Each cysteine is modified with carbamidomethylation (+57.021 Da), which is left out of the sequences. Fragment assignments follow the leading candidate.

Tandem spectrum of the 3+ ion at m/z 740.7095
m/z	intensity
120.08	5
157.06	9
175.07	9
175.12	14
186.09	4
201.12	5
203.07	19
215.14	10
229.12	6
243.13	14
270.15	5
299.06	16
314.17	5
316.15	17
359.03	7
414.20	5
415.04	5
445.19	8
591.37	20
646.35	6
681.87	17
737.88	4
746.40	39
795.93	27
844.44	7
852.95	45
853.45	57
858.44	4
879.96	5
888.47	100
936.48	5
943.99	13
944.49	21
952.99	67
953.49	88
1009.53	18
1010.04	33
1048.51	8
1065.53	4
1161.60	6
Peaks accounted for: y1 +R 175.12; y4 +FLR 591.37; y7 +ETD 936.48; y8 +Q[+0.9840] 1065.53; y10(2+) +LI 646.35; y11(2+) +A 681.87; y12(2+) +E 746.40; y13(2+) +V 795.93; y14(2+) +N 852.95; y15(2+) +A 888.47; y16(2+) +E 952.99; y17(2+) +L 1009.53; b2 +SD 203.07; b3 +L 316.15; b4 +E 445.19; y8-NH3 1048.51; y9-NH3 1161.60; y12-NH3(2+) 737.88; y14-NH3(2+) 844.44; y15-NH3(2+) 879.96; y16-H2O(2+) 943.99; y16-NH3(2+) 944.49; a2 175.07; int AN 186.09; int DL-CO 201.12; int LE-CO 215.14; int DL 229.12; int LE 243.13; int LEA 314.17; int EANV 414.20; imm. F 120.08; y14(2+) M+1 853.45; y16(2+) M+1 953.49; y17(2+) M+1 1010.04
ID: SDLEANVEALIQ[+0.9840]ETDFLRR
Confidence: high, 95%
Chemical formula: C95H154N26O35 | Monoisotopic mass: 2219.1070 Da | Cleavages seen: 12 of 18 | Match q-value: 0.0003 | Measured neutral mass: 2219.107 Da | Order not fixed by the main ion series: S1-D2, E13-D15, F16-R18

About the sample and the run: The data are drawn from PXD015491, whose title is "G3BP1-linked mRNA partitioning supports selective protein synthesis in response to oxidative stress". Species of origin: Homo sapiens. Sample conditions: strain: PC-3; material: cells; extract: streptavidin pull-down of APEX-biotinylated proteins; silac mix: light empty-vector APEX control and heavy APEX-G3BP1. Enzyme used for proteolysis: trypsin. Setup: Orbitrap Fusion Lumos, HCD.